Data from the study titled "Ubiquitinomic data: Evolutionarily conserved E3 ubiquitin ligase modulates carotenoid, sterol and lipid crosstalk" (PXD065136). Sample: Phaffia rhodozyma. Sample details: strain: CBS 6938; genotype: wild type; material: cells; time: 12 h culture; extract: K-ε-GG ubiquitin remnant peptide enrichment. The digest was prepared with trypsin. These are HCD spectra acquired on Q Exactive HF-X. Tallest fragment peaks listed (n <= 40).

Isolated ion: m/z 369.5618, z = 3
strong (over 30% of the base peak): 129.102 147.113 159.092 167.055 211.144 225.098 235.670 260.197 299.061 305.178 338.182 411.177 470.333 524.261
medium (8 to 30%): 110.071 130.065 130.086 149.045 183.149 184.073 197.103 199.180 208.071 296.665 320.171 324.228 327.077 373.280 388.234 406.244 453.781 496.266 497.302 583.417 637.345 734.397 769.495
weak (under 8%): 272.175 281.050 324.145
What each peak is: 147.113 y1 +K; 260.197 y2 +I; 373.280 y3 +L; 470.333 y4 +P; 235.670 y4(2+); 583.417 y5 +L; 769.495 y6 +W; 453.781 y7(2+) +H; 497.302 y8(2+) +S; 338.182 b3 +LSH; 524.261 b4 +W; 637.345 b5 +L; 734.397 b6 +P; 129.102 y1-18; 130.086 y1-17; 320.171 b3-18; 496.266 a4; 183.149 int(LP-28); 197.103 int(SH-28); 211.144 int(LP); 225.098 int(SH); 324.145 int(HW); 324.228 int(LPL); 411.177 int(SHW); 110.071 Imm-H; 159.092 Imm-W
Leading candidate: LSHWLPLIK (99%)
Mods: none
Formula: C55H87N13O11
Precursor error: -1.1 ppm
Cleavages seen: 8 of 8
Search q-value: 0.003
Cleavage: one end was not made by the enzyme
Order not shown by the fragments: none